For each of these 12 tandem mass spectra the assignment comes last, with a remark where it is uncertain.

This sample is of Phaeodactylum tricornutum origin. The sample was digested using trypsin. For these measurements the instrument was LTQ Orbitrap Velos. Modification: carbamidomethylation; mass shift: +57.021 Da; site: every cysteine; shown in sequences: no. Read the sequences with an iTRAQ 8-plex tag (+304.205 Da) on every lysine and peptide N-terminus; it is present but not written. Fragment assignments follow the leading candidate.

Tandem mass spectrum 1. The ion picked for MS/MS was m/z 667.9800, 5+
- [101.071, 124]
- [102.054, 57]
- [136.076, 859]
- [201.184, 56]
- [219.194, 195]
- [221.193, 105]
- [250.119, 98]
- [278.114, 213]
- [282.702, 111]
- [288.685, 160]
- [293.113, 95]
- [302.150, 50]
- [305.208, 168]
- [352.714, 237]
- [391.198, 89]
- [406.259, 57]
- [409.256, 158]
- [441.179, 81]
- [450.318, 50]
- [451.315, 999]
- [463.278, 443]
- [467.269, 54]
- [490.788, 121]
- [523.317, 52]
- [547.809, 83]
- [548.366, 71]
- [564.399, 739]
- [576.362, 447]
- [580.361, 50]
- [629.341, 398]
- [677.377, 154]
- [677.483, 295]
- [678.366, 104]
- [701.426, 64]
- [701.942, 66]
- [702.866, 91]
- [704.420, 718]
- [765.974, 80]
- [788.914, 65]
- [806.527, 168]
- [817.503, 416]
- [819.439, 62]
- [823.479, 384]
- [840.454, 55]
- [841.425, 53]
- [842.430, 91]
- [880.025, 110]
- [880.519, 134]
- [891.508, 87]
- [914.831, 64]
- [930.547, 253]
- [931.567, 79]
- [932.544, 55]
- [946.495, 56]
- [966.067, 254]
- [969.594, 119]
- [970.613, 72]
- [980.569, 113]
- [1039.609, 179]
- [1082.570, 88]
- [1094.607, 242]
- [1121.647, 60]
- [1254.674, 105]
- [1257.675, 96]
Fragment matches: imm. Q at 101.071 | imm. E at 102.054 | imm. Y at 136.076 | internal-YN-CO at 250.119 | internal-YN at 278.114 | y(2)++ at 282.702 | internal-YE at 293.113 | internal-IYN at 391.198 | b(1) at 406.259 | y(1) at 451.315 | b(2) at 463.278 | a(3) at 548.366 | y(2) at 564.399 | b(3) at 576.362 | internal-DEK at 677.377 | y(3) at 677.483 | b(4) at 704.420 | y(7)++ at 765.974 | y(4) at 806.527 | b(5) at 817.503 | y(8)++ at 823.479 | y(9)++ at 880.025 | y(9)++ 13C at 880.519 | y(10)++ at 930.547 | y(11)++ at 966.067 | y(5) at 969.594 | b(6) at 980.569 | y(12)++ at 1039.609 | b(7) at 1094.607 | b(8) at 1257.675
Proposed sequence: TGIQIYNYFATLDEKYEILK isolated at M+1 (firm)

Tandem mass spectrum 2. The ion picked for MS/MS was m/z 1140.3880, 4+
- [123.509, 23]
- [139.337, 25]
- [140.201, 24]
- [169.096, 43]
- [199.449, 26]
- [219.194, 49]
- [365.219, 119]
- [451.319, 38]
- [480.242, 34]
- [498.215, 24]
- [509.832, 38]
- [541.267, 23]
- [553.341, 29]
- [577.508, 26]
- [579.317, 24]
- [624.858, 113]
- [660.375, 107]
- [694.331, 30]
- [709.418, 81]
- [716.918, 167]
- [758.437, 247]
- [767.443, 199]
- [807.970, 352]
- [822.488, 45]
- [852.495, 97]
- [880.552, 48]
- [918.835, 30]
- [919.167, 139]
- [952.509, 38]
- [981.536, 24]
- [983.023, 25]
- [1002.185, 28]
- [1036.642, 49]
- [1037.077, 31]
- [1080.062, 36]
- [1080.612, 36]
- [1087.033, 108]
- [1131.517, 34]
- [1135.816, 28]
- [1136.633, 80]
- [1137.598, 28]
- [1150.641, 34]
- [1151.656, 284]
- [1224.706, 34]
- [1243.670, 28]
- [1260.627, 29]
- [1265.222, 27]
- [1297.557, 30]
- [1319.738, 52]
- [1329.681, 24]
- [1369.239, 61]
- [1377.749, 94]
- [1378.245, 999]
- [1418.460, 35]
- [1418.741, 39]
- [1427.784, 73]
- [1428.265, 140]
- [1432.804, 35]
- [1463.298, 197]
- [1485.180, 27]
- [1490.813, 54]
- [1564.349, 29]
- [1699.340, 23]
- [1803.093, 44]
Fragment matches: internal-PA at 169.096 | y(1) at 451.319 | b(4) at 709.418 | b(5) at 822.488 | y(6) at 880.552 | y(22)+++ at 919.167 | b(7) at 1036.642 | y(17)++ at 1136.633 | y(9)-NH3 at 1150.641 | b(8) at 1151.656 | y(10) at 1224.706 | b(10) at 1319.738 | y(22)-H2O++ at 1369.239 | y(22)++ at 1378.245 | y(23)++ at 1427.784 | y(24)++ at 1463.298
Proposed sequence: SFAVLTLDPALTVAVPEGTVISGKNEDGSTVSGTALK isolated at M+1 (good)

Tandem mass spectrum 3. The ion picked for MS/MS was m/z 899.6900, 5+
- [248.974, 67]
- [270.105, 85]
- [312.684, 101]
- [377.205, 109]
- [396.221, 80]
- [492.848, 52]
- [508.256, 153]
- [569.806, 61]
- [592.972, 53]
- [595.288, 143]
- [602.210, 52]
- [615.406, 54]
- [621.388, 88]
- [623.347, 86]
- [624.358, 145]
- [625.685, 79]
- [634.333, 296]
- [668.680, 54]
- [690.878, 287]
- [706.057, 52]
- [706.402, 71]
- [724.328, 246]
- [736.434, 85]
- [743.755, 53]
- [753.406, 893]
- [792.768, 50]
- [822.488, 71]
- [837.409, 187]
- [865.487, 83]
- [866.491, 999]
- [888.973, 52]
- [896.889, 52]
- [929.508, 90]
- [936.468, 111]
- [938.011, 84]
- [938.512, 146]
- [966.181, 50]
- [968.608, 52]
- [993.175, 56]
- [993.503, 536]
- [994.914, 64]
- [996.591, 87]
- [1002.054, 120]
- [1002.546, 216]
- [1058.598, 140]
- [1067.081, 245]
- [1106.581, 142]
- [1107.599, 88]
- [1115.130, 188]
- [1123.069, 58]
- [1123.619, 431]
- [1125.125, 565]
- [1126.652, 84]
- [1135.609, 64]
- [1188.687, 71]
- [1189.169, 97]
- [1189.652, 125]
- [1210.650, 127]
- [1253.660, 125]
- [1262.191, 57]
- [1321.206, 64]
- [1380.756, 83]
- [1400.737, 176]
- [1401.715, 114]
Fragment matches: internal-PAGGL at 396.221 | y(4) at 508.256 | y(5) at 595.288 | b(3) at 624.358 | y(6) at 724.328 | b(4) at 753.406 | y(7) at 837.409 | b(5) at 866.491 | y(9)-CH4SO at 929.508 | y(8) at 936.468 | y(9) at 993.503 | b(13)++ at 1002.546 | b(14)++ at 1067.081 | y(10) at 1106.581 | a(8) at 1107.599 | b(15)++ at 1123.619 | y(21)++ at 1125.125 | b(8) at 1135.609 | y(11)-CH4SO at 1189.652 | y(11) at 1253.660 | b(20)++ at 1321.206 | y(12) at 1400.737
Proposed sequence: TFAEIPN[Deamidated]GFAAFKEIPAGGLVQLLFFIGVLESSVM[Oxidation]R (good)

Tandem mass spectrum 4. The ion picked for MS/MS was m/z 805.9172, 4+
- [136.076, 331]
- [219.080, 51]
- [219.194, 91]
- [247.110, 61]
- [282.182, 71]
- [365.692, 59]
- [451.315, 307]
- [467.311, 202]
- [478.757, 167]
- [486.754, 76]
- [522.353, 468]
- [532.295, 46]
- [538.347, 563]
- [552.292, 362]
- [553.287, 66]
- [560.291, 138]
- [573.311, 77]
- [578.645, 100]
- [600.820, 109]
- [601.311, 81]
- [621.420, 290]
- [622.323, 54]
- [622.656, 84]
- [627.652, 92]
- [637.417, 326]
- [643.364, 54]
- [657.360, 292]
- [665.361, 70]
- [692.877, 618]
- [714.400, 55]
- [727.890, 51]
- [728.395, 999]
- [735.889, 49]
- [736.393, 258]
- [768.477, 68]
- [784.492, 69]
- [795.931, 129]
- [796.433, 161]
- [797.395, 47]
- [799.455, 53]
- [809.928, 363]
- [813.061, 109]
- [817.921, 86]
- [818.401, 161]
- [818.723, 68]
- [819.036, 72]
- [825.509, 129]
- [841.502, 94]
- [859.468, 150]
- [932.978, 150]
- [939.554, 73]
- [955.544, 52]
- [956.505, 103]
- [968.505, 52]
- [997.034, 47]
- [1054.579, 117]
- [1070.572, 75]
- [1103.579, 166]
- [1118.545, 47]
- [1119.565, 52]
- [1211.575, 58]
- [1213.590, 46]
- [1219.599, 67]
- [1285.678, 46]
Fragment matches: none made
Proposed sequence: no peptide assigned

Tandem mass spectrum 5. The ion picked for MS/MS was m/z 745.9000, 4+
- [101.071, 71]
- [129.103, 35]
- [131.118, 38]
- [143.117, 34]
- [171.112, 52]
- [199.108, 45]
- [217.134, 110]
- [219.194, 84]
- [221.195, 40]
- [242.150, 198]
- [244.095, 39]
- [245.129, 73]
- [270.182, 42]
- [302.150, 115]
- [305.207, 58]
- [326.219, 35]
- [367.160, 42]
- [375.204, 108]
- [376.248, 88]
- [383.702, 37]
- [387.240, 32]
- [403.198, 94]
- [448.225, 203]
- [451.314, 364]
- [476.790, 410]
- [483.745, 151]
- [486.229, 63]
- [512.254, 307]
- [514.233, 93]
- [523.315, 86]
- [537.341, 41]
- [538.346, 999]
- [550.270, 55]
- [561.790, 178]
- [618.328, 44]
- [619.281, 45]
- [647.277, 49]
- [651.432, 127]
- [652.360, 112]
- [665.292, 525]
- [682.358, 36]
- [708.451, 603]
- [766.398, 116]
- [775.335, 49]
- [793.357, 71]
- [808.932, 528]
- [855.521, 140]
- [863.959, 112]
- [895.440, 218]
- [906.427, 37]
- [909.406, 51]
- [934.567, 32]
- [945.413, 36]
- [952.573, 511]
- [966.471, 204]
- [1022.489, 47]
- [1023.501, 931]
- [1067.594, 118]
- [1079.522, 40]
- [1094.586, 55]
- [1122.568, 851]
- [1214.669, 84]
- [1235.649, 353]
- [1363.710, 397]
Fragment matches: imm. Q at 101.071 | internal-GL-CO at 143.117 | internal-GL at 171.112 | internal-PT at 199.108 | internal-PF-CO at 217.134 | internal-IQ at 242.150 | internal-PF at 245.129 | internal-GVI at 270.182 | internal-PFG at 302.150 | y(3)++ at 326.219 | b(1) at 376.248 | internal-PTGF at 403.198 | y(1) at 451.314 | y(6)++ at 476.790 | b(2) at 523.315 | y(2) at 538.346 | y(3) at 651.432 | b(3) at 652.360 | internal-PTGFFD at 665.292 | y(4) at 708.451 | b(4) at 766.398 | y(12)++ at 808.932 | y(5) at 855.521 | y(13)-H2O++ at 863.959 | b(5) at 895.440 | y(6)-H2O at 934.567 | y(6) at 952.573 | b(6) at 966.471 | b(7) at 1023.501 | y(7) at 1067.594 | b(8) at 1122.568 | y(8) at 1214.669 | b(9) at 1235.649 | b(10) at 1363.710
Proposed sequence: AFENEAGVIQPTGFFDPFGLSK isolated at M+1 (firm)

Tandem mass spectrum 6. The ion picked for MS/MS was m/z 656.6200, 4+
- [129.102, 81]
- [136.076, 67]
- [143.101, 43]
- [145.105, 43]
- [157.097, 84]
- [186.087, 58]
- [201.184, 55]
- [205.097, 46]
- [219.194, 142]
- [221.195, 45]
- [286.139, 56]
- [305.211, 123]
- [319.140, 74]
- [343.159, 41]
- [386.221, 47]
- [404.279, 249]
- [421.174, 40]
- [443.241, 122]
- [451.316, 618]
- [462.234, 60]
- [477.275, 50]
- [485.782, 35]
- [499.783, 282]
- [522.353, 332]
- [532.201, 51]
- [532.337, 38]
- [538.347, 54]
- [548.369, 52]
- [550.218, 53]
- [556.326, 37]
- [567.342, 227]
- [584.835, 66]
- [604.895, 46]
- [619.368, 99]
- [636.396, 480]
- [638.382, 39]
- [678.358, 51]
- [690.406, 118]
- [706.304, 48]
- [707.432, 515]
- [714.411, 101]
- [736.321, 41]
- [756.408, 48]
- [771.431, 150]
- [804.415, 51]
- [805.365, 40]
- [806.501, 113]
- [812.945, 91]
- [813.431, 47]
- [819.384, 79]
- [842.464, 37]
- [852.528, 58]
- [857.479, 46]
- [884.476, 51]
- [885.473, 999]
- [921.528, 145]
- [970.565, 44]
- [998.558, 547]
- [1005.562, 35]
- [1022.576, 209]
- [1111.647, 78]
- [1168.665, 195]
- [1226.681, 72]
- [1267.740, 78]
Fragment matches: internal-GV-CO at 129.102 | imm. Y at 136.076 | internal-GV at 157.097 | internal-AN at 186.087 | internal-FG at 205.097 | internal-GVE at 286.139 | cleaved tag at 305.211 | internal-FGN at 319.140 | internal-GVEG at 343.159 | b(1) at 404.279 | y(1) at 451.316 | y(2) at 522.353 | b(2) at 567.342 | y(3)-NH3 at 619.368 | y(3) at 636.396 | y(10)++ at 678.358 | y(4)-NH3 at 690.406 | y(4) at 707.432 | b(3) at 714.411 | y(12)++ at 756.408 | b(4) at 771.431 | y(5) at 806.501 | y(13)++ at 812.945 | a(5) at 857.479 | b(5) at 885.473 | y(6) at 921.528 | a(6) at 970.565 | b(6) at 998.558 | y(7) at 1022.576 | b(7) at 1111.647 | b(8) at 1168.665 | b(9) at 1267.740
Proposed sequence: VYFGNILGVEGFTDVANAK isolated at M+1 (firm)

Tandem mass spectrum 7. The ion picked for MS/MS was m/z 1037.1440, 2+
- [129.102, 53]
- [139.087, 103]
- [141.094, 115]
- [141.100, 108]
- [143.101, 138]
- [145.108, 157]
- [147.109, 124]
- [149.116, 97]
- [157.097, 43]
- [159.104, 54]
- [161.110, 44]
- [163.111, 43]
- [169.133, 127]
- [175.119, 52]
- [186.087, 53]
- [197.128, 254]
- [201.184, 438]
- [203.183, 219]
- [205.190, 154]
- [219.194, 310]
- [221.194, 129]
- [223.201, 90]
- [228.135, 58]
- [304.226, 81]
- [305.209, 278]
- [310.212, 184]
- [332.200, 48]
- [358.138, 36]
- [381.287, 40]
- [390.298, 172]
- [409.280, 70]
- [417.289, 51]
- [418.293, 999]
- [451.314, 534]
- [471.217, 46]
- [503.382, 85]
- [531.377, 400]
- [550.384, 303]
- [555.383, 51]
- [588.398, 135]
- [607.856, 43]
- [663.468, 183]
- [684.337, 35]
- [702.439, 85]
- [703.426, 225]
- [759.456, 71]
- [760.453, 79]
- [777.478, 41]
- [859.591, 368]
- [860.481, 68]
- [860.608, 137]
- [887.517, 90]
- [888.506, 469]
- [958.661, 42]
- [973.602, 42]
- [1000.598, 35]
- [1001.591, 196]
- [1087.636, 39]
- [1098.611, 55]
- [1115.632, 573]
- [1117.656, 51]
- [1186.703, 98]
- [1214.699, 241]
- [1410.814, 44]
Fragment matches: internal-VP-CO at 169.133 | internal-GQ at 186.087 | internal-VP at 197.128 | internal-IN at 228.135 | cleaved tag at 305.209 | internal-PVI at 310.212 | a(1) at 390.298 | internal-VPVI at 409.280 | b(1) at 418.293 | y(1) at 451.314 | a(2) at 503.382 | b(2) at 531.377 | y(2) at 550.384 | b(3) at 588.398 | y(3) at 663.468 | b(4) at 703.426 | b(5) at 760.453 | y(5) at 859.591 | b(6) at 888.506 | y(6) at 958.661 | b(7) at 1001.591 | a(8) at 1087.636 | b(8)-NH3 at 1098.611 | b(8) at 1115.632 | a(9) at 1186.703 | b(9) at 1214.699 | b(11) at 1410.814
Proposed sequence: LLGN[Deamidated]GQINVPVIVK (good) / LLGNGQ[Deamidated]INVPVIVK (speculative)

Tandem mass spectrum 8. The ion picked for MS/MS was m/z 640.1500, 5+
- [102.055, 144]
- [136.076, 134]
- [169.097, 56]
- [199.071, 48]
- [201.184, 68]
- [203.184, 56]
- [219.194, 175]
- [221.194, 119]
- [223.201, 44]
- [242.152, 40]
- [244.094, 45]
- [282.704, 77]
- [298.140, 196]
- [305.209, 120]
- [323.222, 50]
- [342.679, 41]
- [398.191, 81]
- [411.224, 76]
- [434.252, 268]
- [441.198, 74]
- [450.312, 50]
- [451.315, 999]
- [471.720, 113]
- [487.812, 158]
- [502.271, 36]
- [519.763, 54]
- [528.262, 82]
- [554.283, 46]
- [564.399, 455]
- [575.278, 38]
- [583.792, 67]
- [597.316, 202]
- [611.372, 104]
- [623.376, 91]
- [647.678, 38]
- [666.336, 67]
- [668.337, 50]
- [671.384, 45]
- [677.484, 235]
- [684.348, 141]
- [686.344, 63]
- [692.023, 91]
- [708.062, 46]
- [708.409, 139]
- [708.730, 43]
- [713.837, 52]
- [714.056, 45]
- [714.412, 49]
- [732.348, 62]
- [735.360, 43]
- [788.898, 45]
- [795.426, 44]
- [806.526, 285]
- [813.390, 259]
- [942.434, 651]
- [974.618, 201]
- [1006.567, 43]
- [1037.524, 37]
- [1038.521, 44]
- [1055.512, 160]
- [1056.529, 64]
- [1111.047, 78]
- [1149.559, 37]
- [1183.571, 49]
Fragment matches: imm. E at 102.055 | imm. Y at 136.076 | internal-PA at 169.097 | internal-NE at 244.094 | y(2)++ at 282.704 | internal-PAE at 298.140 | cleaved tag at 305.209 | internal-PAEL at 411.224 | b(1) at 434.252 | y(1) at 451.315 | y(6)++ at 487.812 | y(2) at 564.399 | b(2) at 597.316 | b(3)-H2O at 666.336 | y(12)+++ at 671.384 | y(3) at 677.484 | b(3) at 684.348 | y(13)+++ at 714.056 | internal-TNKM[Oxidation] at 795.426 | y(4) at 806.526 | b(4) at 813.390 | b(5) at 942.434 | y(6) at 974.618 | y(12)++ at 1006.567 | b(12)++ at 1037.524 | b(6) at 1055.512 | b(13)++ at 1111.047 | b(7) at 1183.571
Proposed sequence: EYSEEIQNETNKM[Oxidation]PAELIK isolated at M+2 (firm)

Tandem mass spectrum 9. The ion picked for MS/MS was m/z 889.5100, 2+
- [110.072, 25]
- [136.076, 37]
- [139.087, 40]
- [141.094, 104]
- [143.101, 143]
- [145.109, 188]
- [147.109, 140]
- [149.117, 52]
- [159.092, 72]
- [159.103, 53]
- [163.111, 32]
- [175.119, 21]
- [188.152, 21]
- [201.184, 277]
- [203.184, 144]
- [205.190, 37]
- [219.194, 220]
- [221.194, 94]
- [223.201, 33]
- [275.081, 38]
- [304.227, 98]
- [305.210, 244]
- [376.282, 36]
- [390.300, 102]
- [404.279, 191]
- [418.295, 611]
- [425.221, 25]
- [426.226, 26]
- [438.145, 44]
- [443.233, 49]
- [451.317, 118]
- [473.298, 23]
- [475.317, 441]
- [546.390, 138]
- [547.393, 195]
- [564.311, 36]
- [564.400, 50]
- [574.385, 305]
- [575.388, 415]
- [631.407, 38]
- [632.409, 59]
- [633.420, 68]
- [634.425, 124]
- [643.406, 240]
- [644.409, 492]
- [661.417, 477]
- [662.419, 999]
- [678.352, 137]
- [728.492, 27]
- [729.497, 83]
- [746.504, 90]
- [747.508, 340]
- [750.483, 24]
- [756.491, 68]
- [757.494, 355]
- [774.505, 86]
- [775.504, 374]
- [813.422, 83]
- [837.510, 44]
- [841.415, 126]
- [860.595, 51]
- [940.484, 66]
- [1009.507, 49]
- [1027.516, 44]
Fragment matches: imm. Y at 136.076 | imm. W at 159.092 | cleaved tag at 305.210 | a(1) at 376.282 | b(1) at 404.279 | y(1) at 451.317 | y(2)-H2O at 546.390 | y(2)-H2O 13C at 547.393 | b(2) at 564.311 | y(2) at 564.400 | b(3) at 678.352 | y(3) at 750.483 | a(4) at 813.422 | y(4) at 837.510 | b(4) at 841.415 | b(5) at 940.484 | b(6)-H2O at 1009.507 | b(6) at 1027.516
Proposed sequence: VCNYVSWIK isolated at M+1 (good)

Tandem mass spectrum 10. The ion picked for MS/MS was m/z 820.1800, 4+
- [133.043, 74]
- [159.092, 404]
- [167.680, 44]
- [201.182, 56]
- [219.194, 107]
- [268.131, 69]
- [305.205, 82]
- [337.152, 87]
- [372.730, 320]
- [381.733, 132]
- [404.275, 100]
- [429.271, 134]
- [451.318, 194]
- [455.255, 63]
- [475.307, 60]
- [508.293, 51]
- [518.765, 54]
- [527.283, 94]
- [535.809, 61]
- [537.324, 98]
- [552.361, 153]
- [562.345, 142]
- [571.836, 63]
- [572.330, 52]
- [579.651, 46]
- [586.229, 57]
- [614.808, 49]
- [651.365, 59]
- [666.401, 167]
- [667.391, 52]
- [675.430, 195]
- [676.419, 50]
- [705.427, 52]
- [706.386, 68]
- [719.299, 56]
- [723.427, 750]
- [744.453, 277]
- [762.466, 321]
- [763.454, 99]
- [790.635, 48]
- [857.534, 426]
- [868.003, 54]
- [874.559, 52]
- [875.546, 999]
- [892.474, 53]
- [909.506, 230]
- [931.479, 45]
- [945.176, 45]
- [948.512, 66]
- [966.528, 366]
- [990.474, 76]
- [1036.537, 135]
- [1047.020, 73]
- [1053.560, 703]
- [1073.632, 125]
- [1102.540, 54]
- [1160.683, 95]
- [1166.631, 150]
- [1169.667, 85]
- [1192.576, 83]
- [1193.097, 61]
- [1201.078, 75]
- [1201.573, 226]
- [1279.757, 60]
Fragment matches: imm. C(cam) at 133.043 | imm. W at 159.092 | b(1) at 404.275 | y(1) at 451.318 | y(5)++ at 455.255 | y(7)-NH3++ at 518.765 | y(7)++ at 527.283 | y(2) at 552.361 | b(3) at 562.345 | y(3) at 666.401 | b(4) at 675.430 | y(4)-H2O at 705.427 | y(4) at 723.427 | b(5)-H2O at 744.453 | b(5) at 762.466 | b(6)-H2O at 857.534 | b(6) at 875.546 | y(5)-NH3 at 892.474 | y(5) at 909.506 | y(6)-H2O at 948.512 | y(6) at 966.528 | y(7)-NH3 at 1036.537 | y(7) at 1053.560 | b(8) at 1073.632 | b(9) at 1160.683 | y(8) at 1166.631
Proposed sequence: VASISLPTSCASAGTQCLISGWGNTK isolated at M+3 (good) / VASISLPTSCASAGTQ[Deamidated]CLISGWGNTK isolated at M+2 (speculative)

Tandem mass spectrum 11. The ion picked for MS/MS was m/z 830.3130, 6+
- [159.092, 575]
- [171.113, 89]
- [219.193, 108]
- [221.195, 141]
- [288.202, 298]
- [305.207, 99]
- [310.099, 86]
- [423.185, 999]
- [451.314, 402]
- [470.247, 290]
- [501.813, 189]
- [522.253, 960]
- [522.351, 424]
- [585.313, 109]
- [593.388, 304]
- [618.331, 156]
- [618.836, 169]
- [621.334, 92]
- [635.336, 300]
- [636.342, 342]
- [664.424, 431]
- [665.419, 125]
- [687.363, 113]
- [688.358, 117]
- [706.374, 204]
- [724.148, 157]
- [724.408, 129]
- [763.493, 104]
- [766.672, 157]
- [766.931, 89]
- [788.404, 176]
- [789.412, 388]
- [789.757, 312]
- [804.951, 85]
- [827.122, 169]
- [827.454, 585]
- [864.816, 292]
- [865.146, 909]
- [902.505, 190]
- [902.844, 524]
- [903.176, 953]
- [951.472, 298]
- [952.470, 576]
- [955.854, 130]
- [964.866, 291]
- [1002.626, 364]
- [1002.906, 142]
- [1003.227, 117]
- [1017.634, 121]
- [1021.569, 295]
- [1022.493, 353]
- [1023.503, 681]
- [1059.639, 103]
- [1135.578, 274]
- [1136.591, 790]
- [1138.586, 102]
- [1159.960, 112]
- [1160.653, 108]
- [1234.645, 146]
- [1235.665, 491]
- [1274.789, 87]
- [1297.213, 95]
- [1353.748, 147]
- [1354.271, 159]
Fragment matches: imm. W at 159.092 | y(1) at 451.314 | b(6)-H2O++ at 470.247 | y(8)++ at 501.813 | y(2) at 522.351 | y(3) at 593.388 | b(9)-H2O++ at 618.836 | y(4) at 664.424 | y(35)^6 at 724.408 | y(5) at 763.493 | b(16)+++ at 789.412 | b(17)+++ at 827.122 | b(17)+++ 13C at 827.454 | b(18)+++ at 864.816 | b(18)+++ 13C at 865.146 | b(19)+++ at 902.505 | b(19)+++ 13C at 902.844 | b(19)+++ 13C2 at 903.176 | y(8) at 1002.626
Proposed sequence: TIDAHDALLKSGPM[Oxidation]YQLLLWIGLWDLIVTAPAAVAAAK isolated at M+2 (speculative) / TIDAHDALLKSGPM[Oxidation]YQ[Deamidated]LLLWIGLWDLIVTAPAAVAAAK isolated at M+1 (speculative) / TIDAHDALLKSGPMYQLLLW[Oxidation]IGLWDLIVTAPAAVAAAK isolated at M+2 (speculative) / TIDAHDALLKSGPMYQLLLWIGLW[Oxidation]DLIVTAPAAVAAAK isolated at M+2 (speculative)

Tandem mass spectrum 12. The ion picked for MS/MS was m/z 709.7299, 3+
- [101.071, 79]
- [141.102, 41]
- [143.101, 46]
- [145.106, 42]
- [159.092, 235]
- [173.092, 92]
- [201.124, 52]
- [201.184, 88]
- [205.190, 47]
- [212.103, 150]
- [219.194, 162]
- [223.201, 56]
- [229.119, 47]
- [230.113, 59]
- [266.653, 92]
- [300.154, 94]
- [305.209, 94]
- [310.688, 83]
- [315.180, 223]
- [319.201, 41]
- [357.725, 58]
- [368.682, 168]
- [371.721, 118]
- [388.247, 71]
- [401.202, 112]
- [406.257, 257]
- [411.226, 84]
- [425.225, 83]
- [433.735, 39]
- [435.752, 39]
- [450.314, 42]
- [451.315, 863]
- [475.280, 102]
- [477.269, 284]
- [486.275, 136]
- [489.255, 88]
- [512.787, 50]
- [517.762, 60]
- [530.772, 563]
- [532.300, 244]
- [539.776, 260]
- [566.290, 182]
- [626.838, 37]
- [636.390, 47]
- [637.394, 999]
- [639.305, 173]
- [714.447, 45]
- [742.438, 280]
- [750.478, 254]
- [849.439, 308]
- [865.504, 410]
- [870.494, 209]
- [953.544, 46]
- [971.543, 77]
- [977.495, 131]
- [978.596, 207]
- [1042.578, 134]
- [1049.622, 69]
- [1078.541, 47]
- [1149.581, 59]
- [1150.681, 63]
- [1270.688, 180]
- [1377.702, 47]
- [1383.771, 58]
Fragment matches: imm. Q at 101.071 | imm. W at 159.092 | internal-TA at 173.092 | internal-LD-CO at 201.124 | internal-QT-H2O at 212.103 | internal-LD at 229.119 | internal-QT at 230.113 | internal-ALD at 300.154 | cleaved tag at 305.209 | y(2)-NH3++ at 310.688 | y(2)++ at 319.201 | internal-TALD at 401.202 | b(1) at 406.257 | y(1) at 451.315 | b(2) at 566.290 | y(2) at 637.394 | y(3) at 750.478 | b(5) at 849.439 | y(4) at 865.504 | b(6) at 977.495 | y(5) at 978.596 | y(6) at 1049.622 | b(7) at 1078.541 | b(8) at 1149.581 | y(7) at 1150.681 | b(10) at 1377.702
Proposed sequence: TCGP[Oxidation]LQTALDLWK (speculative)